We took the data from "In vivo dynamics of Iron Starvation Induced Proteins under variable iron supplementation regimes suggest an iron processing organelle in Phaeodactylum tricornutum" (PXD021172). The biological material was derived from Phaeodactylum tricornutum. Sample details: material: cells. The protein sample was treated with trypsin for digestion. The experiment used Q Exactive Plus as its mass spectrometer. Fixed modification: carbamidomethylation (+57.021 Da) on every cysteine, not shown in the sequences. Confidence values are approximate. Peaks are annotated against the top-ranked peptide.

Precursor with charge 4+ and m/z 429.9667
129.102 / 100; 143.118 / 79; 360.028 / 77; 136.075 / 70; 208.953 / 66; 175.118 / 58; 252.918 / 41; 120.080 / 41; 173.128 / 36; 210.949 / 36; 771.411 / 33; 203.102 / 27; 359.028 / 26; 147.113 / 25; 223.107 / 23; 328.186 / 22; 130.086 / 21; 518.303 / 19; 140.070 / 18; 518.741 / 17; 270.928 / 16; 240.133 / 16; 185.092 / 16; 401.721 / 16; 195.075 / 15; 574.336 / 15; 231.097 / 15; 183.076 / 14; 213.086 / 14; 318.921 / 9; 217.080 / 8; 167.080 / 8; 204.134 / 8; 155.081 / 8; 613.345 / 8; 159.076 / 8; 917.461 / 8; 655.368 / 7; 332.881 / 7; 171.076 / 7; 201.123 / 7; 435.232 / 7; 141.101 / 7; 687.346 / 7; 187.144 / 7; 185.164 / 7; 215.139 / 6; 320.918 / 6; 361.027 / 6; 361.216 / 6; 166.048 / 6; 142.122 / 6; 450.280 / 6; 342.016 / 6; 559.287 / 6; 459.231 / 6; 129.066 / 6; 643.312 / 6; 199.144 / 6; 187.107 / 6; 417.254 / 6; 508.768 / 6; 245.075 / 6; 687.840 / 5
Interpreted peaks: 147.113 (y1 +K), 450.280 (y3 +FR), 613.345 (y4 +Y), 771.411 (y6 +SA), 687.346 (y11++), 215.139 (b2 +LT), 129.102 (y1-H2O), 130.086 (y1-NH3), 187.144 (a2), 120.080 (imm(F)), 136.075 (imm(Y))
Suggested sequence: LTETDEEKSAYFRK - 0.90
Modifications: none
Precursor mass error: +0.6 ppm
Share of listed intensity explained: 27%
Bond coverage: 6 of 13
Source protein: Uncharacterized protein (PTTT1_LOCUS1692, A0A8J9S1I7)
Location: 262-275
Order not shown by the fragments: L1-T2, T4-K8, S9-A10, F12-R13